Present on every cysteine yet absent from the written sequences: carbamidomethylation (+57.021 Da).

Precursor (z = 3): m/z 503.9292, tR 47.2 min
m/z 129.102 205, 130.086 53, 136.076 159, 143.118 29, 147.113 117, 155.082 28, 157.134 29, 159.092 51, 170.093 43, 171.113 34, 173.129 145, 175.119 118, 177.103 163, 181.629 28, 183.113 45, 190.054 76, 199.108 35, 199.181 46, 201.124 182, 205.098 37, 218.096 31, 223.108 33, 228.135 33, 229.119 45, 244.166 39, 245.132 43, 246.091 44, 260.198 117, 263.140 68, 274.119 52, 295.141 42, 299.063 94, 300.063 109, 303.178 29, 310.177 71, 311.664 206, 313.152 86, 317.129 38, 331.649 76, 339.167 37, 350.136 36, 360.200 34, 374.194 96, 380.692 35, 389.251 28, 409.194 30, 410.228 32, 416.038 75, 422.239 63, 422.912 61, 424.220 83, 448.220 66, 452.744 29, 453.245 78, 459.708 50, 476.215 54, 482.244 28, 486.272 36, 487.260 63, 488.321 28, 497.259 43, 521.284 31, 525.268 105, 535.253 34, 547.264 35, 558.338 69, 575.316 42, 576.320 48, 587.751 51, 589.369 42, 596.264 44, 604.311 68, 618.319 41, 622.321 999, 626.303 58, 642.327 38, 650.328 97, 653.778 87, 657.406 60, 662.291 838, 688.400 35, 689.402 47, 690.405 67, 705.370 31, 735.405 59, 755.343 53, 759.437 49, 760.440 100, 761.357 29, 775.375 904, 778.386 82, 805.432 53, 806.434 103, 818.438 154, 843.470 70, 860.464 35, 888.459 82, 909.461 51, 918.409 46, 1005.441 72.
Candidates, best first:
* FRNEDIIPTNYK - firm
Mass error: +2.3 ppm
Share of listed intensity explained: 52%
From protein: Peroxisomal membrane protein PMP34 (Slc25a17, G3IGY2)
Residues: 136-147
Species: Cricetulus griseus
Neutral mass: 1508.766 Da
Residues whose order the peaks leave open: F1-E4
Explained peaks: [(129.102, "y1-H2O"), (130.086, "y1-NH3"), (136.076, "Imm-Y"), (147.113, "y1"), (171.113, "int. PT-CO"), (199.108, "int. PT"), (201.124, "int. DI-CO"), (229.119, "int. DI"), (263.140, "y4^2+"), (295.141, "int. PTN-H2O"), (310.177, "y2"), (311.664, "y5^2+"), (313.152, "int. PTN"), (331.649, "b5^2+"), (424.220, "y3"), (476.215, "int. PTNY"), (525.268, "y4"), (547.264, "b4"), (604.311, "y5-H2O"), (622.321, "y5"), (662.291, "b5"), (735.405, "y6"), (775.375, "b6"), (860.464, "a7"), (888.459, "b7")]
Looks chimeric with: NMALSIAER, 2+, precursor 502.76. Ions: y1 175.119, b2 246.091, b3 317.129, y5 575.316, y6 688.400, y7 759.437

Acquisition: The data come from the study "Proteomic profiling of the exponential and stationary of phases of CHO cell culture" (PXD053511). Species of origin: Cricetulus griseus. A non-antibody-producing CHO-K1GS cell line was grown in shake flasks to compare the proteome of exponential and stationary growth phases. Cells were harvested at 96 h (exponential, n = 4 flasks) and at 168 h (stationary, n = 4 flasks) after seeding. Recorded for this sample: strain: CHO-K1GS (non-antibody producing); material: cell pellet; medium: CD FortiCHO with 4 mM L-glutamine; treatment: cycloheximide before harvest; dose: 100 µg/ml for 5 min; time: 96 h (exponential phase). Protein digestion was performed with trypsin. Spectra were acquired by HCD fragmentation; the instrument was Orbitrap Eclipse.